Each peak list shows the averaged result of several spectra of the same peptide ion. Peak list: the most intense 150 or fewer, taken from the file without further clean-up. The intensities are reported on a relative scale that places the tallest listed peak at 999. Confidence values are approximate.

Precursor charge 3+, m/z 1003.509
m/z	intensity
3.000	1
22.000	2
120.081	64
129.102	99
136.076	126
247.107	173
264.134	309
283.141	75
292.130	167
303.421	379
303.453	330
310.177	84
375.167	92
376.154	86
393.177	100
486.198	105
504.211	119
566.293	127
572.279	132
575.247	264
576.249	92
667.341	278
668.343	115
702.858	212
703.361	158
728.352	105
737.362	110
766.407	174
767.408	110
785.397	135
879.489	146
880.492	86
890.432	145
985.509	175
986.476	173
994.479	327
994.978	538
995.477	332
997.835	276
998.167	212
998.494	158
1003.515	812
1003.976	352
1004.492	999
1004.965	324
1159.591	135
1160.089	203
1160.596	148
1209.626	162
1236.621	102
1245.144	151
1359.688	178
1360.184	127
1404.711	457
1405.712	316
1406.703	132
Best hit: QYTQAVTLQSHFSLPANNELVTGAQYK
Match confidence: good
Backbone bonds with an ion: 10 of 26
Assignments:
| m/z | ion |
|---|---|
| 1003.515 | precursor^3 |
| 264.134 | a2 |
| 667.341 | y6 |
| 997.835 | precursor-17^3 |
| 575.247 | b5-17 |
| 998.167 | precursor-17^3 M+1 |
| 702.858 | b12^2 |
| 1160.089 | y21^2 M+1 |
| 766.407 | y7 |
| 292.130 | b2 |
| 998.494 | precursor-17^3 M+2 |
| 703.361 | b12^2 M+1 |
| 1160.596 | y21^2 M+2 |
| 879.489 | y8 |
| 1159.591 | y21^2 |
| 566.293 | y5 |
| 136.076 | imm(Y) |
| 504.211 | b4-17 |
| 668.343 | y6 M+1 |
| 767.408 | y7 M+1 |
| 737.362 | b13-18^2 |
| 1236.621 | y11 |
| 393.177 | b3 |
| 129.102 | y1-18 |
| 375.167 | b3-18 |
| 576.249 | b5-17 M+1 |
| 880.492 | y8 M+1 |
| 376.154 | b3-17 |
| 310.177 | y2 |
| 283.141 | internal PAN |
| 120.081 | imm(F) |

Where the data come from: Sample from Escherichia coli. Fragmentation mode: HCD.